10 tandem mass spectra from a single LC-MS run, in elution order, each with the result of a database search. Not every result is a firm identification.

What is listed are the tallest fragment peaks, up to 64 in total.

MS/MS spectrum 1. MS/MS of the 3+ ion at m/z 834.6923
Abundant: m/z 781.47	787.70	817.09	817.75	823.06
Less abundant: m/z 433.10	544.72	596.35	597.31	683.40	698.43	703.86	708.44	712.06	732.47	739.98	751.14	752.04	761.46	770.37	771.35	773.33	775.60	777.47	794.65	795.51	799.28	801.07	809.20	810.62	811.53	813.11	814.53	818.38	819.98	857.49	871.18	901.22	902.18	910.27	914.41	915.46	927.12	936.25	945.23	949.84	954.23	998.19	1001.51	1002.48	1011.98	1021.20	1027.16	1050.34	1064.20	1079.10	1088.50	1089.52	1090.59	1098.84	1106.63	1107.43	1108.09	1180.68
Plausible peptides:
#1 AAFGGSGGR[Deamidated]GSSSGGGYSSGSSSYGSGGR (45%)
#2 AAFGGSGGRGSSSGGGYSSGSSSYGSGGR at M+1 (15%)
#3 anything else (40%)
Annotated peaks under the best match: y5 = 433.10 | y6 = 596.35 | y7 or y15^2 = 683.40 | y16^2 = 712.06 | y8 = 770.37 | y27^3 = 787.70 | b20^2 = 823.06 | y9 = 857.49 | y20^2 = 871.18 | y10 = 914.41 | y11 = 1001.51 | y11 13C = 1002.48 | b25^2 = 1064.20 | y12 = 1088.50 | b26^2 or y26^2 = 1107.43 | y27^2 = 1180.68

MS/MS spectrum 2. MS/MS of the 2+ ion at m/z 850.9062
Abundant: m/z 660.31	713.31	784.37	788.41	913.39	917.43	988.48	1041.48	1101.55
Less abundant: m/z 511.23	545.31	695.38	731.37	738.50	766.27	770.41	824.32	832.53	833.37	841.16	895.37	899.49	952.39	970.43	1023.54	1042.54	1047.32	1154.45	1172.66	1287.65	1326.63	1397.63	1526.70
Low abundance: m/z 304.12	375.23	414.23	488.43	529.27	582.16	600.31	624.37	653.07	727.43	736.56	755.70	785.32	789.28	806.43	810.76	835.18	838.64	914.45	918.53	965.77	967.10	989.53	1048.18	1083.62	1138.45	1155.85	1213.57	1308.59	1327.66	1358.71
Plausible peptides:
#1 GGDLADALAEGAN[Deamidated]GLAER (98%)
Matched intensity: 85%
Annotated peaks: y2 = 304.12 | y3 = 375.23 | b5 = 414.23 | y4 = 488.43 | b6-H2O = 511.23 | b6 = 529.27 | y5 = 545.31 | b7-H2O = 582.16 | b7 = 600.31 | y6 = 660.31 | b8-H2O = 695.38 | b8 = 713.31 | y15-H2O^2 = 727.43 | y7 = 731.37 | y15^2 = 736.56 | y8-H2O = 770.41 | b9 = 784.37 | b9 13C = 785.32 | y8 = 788.41 | y8 13C = 789.28 | b10-H2O = 895.37 | y9-H2O = 899.49 | b10 = 913.39 | b10 13C = 914.45 | y9 = 917.43 | y9 13C = 918.53 | b11-H2O = 952.39 | b11 = 970.43 | y10 = 988.48 | y10 13C = 989.53 | b12-H2O = 1023.54 | b12 = 1041.48 | b12 13C = 1042.54 | y11-H2O = 1083.62 | y11 = 1101.55 | b13-H2O = 1138.45 | y12 = 1172.66 | b14 = 1213.57 | y13 = 1287.65 | b15-H2O = 1308.59 | b15 = 1326.63 | b15 13C = 1327.66 | y14 = 1358.71 | b16 = 1397.63 | b17 = 1526.70

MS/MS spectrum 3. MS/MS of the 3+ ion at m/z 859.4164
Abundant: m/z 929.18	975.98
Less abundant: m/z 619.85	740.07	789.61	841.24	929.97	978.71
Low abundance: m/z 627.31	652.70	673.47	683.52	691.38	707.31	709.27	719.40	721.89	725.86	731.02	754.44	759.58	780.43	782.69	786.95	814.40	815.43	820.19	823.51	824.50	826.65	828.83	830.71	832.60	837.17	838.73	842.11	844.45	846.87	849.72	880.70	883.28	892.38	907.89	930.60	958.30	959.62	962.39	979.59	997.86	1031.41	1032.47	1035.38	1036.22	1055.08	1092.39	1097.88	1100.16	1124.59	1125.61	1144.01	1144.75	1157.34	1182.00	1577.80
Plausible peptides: none found

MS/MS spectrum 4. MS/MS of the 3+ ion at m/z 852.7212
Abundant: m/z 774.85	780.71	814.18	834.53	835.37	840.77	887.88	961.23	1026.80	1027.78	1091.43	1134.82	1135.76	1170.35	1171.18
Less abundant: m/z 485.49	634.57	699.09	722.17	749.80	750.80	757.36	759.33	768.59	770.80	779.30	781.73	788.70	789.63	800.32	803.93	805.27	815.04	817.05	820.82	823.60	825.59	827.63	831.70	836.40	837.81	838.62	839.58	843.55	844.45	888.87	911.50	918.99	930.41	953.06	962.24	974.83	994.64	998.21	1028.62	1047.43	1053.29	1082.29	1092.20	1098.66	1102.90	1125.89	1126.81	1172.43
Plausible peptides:
#1 SEASEMM[Oxidation]FETENALHEGTVLTGR at M+1 (60%)
#2 SEASEM[Oxidation]MFETENALHEGTVLTGR at M+1 (25%)
#3 SEASEM[Oxidation]MFETEN[Deamidated]ALHEGTVLTGR (15%)
Annotated peaks under the best match: y9^2 = 485.49 | y12^2 = 634.57 | y13^2 = 699.09 | y21^3 = 780.71 | y15^2 = 814.18 | y16^2 = 887.88 | y17^2 = 961.23 | y18^2 = 1026.80 | y19^2 = 1091.43 | y20^2 = 1134.82 | y21^2 = 1170.35

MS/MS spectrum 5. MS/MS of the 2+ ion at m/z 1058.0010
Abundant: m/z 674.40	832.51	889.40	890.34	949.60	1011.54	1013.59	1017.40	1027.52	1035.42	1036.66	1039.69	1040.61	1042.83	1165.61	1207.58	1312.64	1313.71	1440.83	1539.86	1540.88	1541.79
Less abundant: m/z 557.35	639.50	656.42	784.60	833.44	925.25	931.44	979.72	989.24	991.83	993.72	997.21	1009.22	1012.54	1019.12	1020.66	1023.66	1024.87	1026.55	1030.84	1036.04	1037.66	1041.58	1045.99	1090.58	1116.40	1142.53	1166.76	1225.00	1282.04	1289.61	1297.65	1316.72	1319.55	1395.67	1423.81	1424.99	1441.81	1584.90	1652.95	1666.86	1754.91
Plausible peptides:
#1 DTSGTIVQFEFGEDGTSPVK at M+1 (90%)
Matched intensity: 49%
Annotated peaks: b6-H2O = 557.35 | b7-H2O = 656.42 | b7 = 674.40 | b8-H2O = 784.60 | y8 = 832.51 | y8 13C = 833.44 | y9 = 889.40 | y9 13C = 890.34 | b9-H2O = 931.44 | b9 = 949.60 | y10 = 1036.66 | y10 13C = 1037.66 | y11 = 1165.61 | y11 13C = 1166.76 | b11-H2O = 1207.58 | y12 = 1312.64 | y12 13C = 1313.71 | y13-NH3 = 1423.81 | y13 = 1440.83 | y13 13C = 1441.81 | y14 = 1539.86 | y14 13C = 1540.88 | y15 = 1652.95 | b16-H2O = 1666.86 | b17-NH3 = 1754.91

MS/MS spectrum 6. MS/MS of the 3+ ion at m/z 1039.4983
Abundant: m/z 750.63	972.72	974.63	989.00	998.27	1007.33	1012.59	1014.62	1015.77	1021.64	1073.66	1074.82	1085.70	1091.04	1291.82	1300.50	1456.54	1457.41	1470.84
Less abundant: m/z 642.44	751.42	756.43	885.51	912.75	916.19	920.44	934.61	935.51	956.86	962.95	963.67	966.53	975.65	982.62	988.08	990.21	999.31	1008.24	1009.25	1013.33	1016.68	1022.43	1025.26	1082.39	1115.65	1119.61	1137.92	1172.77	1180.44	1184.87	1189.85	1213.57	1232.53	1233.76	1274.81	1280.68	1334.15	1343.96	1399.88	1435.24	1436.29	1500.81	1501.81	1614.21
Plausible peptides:
#1 GEDAYSHLDEDGLVNPETVVDENSVLLGK at M+2 (80%)
#2 GEDAYSHLDEDGLVN[Deamidated]PETVVDENSVLLGK at M+1 (10%)
The extra dalton could be deamidation or an isotope peak.
Annotated peaks under the best match: y14^2 = 750.63 | y9 = 974.63 | y9 13C = 975.65 | b19^2 = 1021.64 | y10 = 1073.66 | y10 13C = 1074.82 | b21-H2O^2 = 1119.61 | y11 = 1172.77 | b11 = 1232.53 | b25-H2O^2 = 1334.15 | b26^2 = 1399.88 | b27^2 = 1456.54

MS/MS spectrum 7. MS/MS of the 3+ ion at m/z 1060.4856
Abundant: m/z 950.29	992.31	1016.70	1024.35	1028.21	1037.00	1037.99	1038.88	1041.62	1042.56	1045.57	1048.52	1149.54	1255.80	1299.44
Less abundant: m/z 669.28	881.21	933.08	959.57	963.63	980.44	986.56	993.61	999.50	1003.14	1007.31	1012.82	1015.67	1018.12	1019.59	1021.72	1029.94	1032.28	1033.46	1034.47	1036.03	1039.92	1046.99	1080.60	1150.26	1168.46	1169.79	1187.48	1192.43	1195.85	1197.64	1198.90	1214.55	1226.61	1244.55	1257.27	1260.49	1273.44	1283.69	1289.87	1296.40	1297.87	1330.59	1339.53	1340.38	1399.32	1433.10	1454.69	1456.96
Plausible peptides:
#1 YSGDIEDAVEIQNDTDYGLAGAVISEDYR at M+1 (50%)
#2 anything else (50%)
Annotated peaks: y5 = 669.28 | y7 = 881.21 | b9 = 950.29 | b18^2 = 993.61 | y10 = 1080.60 | b22^2 = 1149.54 | b11 = 1192.43 | b23^2 = 1198.90 | b24^2 = 1255.80 | b25^2 = 1299.44

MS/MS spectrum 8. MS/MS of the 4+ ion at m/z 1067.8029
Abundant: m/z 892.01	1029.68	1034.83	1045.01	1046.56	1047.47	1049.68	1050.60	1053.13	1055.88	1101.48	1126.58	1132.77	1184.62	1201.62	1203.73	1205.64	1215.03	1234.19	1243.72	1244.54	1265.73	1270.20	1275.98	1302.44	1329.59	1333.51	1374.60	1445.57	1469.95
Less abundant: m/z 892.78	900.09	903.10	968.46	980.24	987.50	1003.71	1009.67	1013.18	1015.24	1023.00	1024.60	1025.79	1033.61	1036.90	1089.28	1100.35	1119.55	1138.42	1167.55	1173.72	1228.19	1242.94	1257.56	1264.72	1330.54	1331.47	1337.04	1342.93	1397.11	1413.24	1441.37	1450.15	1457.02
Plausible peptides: no reliable match

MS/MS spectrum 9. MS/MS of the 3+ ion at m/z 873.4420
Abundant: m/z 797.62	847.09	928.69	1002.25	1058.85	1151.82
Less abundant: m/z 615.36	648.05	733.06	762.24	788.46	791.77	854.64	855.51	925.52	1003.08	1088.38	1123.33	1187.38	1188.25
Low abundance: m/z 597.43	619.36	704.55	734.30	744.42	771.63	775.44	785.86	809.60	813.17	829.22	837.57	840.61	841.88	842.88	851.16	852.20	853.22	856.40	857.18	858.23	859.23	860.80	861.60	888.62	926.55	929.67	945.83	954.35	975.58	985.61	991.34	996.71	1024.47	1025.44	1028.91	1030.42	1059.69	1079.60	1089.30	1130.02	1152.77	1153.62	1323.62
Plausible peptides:
#1 DEAGELFYVEGIGDDVHGVTLLLR at M+1 (90%)
Matched intensity: 70%
Annotated peaks: y5 or b6 = 615.36 | y12^2 = 648.05 | y13^2 = 704.55 | y14^2 = 733.06 | b7 = 762.24 | y7 = 771.63 | y15-H2O^2 = 788.46 | y22^3 = 791.77 | y15^2 = 797.62 | y16^2 = 847.09 | b16^2 = 855.51 | b8 = 925.52 | b8 13C = 926.55 | y17^2 = 928.69 | y18^2 or b19^2 = 1002.25 | b9 = 1024.47 | b9 13C = 1025.44 | y19^2 = 1058.85 | y20^2 = 1123.33 | y21^2 = 1151.82 | y22^2 = 1187.38 | b12 = 1323.62

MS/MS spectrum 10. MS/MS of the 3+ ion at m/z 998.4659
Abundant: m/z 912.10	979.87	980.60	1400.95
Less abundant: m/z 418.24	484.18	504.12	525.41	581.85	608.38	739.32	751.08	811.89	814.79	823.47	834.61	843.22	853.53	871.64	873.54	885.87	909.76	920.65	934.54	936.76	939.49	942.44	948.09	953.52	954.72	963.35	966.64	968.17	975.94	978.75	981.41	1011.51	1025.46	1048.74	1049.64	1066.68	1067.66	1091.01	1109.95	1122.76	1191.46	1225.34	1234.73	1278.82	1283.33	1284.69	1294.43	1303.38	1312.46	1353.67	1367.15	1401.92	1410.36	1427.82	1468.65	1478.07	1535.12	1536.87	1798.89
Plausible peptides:
#1 IEQGDDVEIVDDVAEAVESGQEEFTIR at M+1 (50%)
#2 IEQGDDVEIVDDVAEAVESGQ[Deamidated]EEFTIR (10%)
#3 anything else (40%)
The extra dalton could be deamidation or an isotope peak.
Annotated peaks under the best match: b5-H2O = 525.41 | b15^2 = 814.79 | y17^2 = 948.09 | y8 = 979.87 | y9-NH3 = 1049.64 | y9 = 1066.68 | y9 13C = 1067.66 | y23^2 = 1283.33 | b26-H2O^2 = 1400.95 | b13 = 1427.82

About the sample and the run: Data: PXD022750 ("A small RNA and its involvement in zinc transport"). The sample derives from Haloferax volcanii. The study characterises the small RNA s479 of the halophilic archaeon Haloferax volcanii by comparing a s479 deletion strain with the wild type. Triplicate cultures of each strain were split into cytosolic and membrane fractions, and each fraction was analysed by label-free GeLC-MS/MS to find proteins under s479 control. Sample details: strain: H66; genotype: wild type; material: cells; extract: cytosolic fraction; medium: Hv-Ca medium with uracil; time: exponential phase (OD650 0.6-0.74). The peptides result from digestion with trypsin. The measurements used LTQ Orbitrap Velos as the mass spectrometer and CID for fragmentation. Low-resolution MS/MS; allow 0.5 m/z on fragment masses.